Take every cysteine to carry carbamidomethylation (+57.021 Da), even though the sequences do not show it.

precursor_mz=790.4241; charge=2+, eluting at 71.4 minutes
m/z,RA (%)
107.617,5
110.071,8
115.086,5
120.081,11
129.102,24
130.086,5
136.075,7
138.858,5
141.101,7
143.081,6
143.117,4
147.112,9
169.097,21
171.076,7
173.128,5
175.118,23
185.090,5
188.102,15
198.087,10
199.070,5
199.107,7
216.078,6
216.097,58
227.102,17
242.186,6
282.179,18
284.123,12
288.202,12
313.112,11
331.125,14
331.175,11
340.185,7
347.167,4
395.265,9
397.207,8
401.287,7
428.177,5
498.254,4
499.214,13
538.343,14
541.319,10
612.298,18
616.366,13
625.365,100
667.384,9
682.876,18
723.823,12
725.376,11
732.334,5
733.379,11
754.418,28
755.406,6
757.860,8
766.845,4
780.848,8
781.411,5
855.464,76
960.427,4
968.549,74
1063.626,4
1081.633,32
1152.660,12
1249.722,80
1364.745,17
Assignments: {"175.118": "y1", "288.202": "y2", "401.287": "y3", "538.343": "y4", "667.384": "y5", "754.418": "y6", "855.464": "y7", "968.549": "y8", "1081.633": "y9", "541.319": "y9^2", "1152.660": "y10", "1249.722": "y11", "625.365": "y11^2", "1364.745": "y12", "682.876": "y12^2", "216.097": "b2", "331.125": "b3", "428.177": "b4", "499.214": "b5", "612.298": "b6", "725.376": "b7", "1063.626": "y9-18", "616.366": "y11-18^2", "198.087": "b2-18", "199.070": "b2-17", "313.112": "b3-18", "188.102": "a2", "781.411": "precursor-18^2", "141.101": "int PA-28", "169.097": "int PA", "282.179": "int PAL", "284.123": "int DPA", "395.265": "int PALL", "397.207": "int DPAL", "110.071": "imm H"}
Putative peptide: NTDPALLTSEHILR
Conf.: very high
PTMs: none; Theoretical neutral mass: 1578.8366 Da; Mass error: -1.8 ppm; Explained intensity: 78%; Cleavages seen: 12 of 13; Precursor neutral mass: 1578.834 Da; Order not shown by the fragments: N1-T2

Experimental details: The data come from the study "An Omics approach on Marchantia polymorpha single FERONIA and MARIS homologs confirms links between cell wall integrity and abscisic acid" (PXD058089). Derived from Marchantia polymorpha. The sample: run type: fraction series; material: thallus with rhizoids; pooled conditions: Tak-1, Tak-2, Mpfer-1, Mpmri-1; extract: strong cation exchange fractionation; fraction: SCX fraction 8. The proteins underwent trypsin digestion. Fragment spectra were generated by HCD and measured on Q Exactive Plus.